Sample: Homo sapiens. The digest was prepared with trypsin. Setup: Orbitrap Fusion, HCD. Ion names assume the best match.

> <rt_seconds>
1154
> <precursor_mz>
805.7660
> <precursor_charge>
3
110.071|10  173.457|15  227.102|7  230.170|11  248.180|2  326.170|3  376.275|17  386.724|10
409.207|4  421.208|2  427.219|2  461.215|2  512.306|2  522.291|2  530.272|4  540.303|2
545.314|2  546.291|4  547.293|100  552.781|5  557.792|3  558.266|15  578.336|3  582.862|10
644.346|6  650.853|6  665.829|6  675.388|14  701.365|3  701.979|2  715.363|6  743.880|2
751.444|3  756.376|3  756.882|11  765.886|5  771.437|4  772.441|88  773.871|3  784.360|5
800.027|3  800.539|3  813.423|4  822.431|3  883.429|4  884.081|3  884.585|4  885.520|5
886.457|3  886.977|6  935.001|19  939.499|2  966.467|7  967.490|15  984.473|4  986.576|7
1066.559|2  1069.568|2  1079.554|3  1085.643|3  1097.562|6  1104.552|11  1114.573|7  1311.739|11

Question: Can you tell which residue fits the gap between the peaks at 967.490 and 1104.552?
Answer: Observed difference: 137.062. Matching residue: histidine (H). Residue mass: 137.059.

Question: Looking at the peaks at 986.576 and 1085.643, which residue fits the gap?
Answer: The observed gap, 99.067, agrees with the residue mass of valine (V), 99.068.

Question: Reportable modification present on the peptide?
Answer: Yes, it bears a TMT 6/10/11-plex tag on the N-terminus and a TMT 6/10/11-plex tag on K18.

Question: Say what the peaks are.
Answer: 110.071 H immonium, 227.102 PE internal, 230.170 intact tag, 326.170 PEV internal, 376.275 y1+, 386.724 y5++, 421.208 PPPE internal, 427.219 PEVT internal, 461.215 PPEH internal, 540.303 PEVTL internal, 547.293 b3+, 552.781 b8++, 558.266 PPPEH internal, 578.336 y3+, 644.346 b4+, 665.829 b10++, 675.388 y4+, 715.363 b11++, 756.882 b12-H2O++, 765.886 b12++, 772.441 y5+, 813.423 b13-H2O++, 822.431 b13++, 885.520 y6+, 935.001 y15++, 939.499 a7+, 967.490 b7+, 986.576 y7+, 1085.643 y8+, 1104.552 b8+, 1311.739 y10+

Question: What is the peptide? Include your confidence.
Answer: (tmt)-TTDPPPEHPEVTLPPSDK(tmt) - very strong, 99%

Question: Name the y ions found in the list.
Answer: y1, y3, y4, y5, y6, y7, y8, y10 and y15.

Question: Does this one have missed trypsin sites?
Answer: No, none.